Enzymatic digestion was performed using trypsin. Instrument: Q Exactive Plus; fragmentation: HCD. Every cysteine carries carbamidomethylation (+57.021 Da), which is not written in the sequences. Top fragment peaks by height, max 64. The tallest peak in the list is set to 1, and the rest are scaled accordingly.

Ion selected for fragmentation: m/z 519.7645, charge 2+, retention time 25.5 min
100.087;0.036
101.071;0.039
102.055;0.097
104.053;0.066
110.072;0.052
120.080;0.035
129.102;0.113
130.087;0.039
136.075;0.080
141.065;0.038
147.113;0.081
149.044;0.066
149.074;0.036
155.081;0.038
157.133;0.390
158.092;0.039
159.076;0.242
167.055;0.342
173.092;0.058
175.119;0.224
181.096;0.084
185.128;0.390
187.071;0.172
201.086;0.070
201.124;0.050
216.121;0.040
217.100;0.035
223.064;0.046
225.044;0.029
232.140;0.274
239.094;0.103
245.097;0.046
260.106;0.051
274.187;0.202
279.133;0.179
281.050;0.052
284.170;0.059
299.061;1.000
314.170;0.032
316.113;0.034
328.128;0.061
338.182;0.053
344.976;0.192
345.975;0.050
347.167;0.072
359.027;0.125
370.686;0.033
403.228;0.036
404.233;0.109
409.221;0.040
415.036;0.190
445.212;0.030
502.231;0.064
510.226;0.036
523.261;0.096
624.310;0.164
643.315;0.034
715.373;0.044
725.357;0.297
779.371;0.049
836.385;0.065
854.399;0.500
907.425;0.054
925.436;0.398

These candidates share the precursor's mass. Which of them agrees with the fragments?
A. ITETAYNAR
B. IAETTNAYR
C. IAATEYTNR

B: IAETTNAYR.

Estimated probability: 99%
Labelled peaks:
imm. E	102.055
imm. Y	136.075
a2	157.133
y1-17	158.092
y1	175.119
b2	185.128
b3	314.170
y2	338.182
y3	409.221
y4	523.261
y5	624.310
y6	725.357
y7-18	836.385
y7	854.399
y8-18	907.425
y8	925.436